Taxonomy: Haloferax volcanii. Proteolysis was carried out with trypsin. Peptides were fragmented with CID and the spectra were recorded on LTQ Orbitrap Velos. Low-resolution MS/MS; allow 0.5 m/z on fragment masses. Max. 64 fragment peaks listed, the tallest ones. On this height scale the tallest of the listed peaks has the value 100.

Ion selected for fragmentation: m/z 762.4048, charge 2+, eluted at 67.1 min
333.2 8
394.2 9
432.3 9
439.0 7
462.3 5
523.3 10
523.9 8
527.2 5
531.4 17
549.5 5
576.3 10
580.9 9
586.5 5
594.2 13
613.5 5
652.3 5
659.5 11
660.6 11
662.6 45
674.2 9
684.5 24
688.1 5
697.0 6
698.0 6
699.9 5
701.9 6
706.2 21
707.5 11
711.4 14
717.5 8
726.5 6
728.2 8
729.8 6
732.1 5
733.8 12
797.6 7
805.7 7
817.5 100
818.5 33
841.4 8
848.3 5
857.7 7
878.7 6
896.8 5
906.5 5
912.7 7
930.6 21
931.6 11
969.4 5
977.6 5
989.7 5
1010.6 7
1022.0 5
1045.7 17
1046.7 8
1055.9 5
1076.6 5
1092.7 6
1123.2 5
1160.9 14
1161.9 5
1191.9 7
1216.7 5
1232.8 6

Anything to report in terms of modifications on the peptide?
No modification to report.

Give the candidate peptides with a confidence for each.
LSYDDIGTKVVGTR (high)

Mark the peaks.
333.2  y3
432.3  y4
531.4  y5
659.5  y6
817.5  y8
930.6  y9
1045.7  y10
523.3  y10++
1160.9  y11
580.9  y11++
662.6  y12++
706.2  y13++
707.5  b6
1092.7  b10
912.7  y9-H2O
576.3  b5-H2O
818.5  y8 isotope
931.6  y9 isotope
1046.7  y10 isotope
1161.9  y11 isotope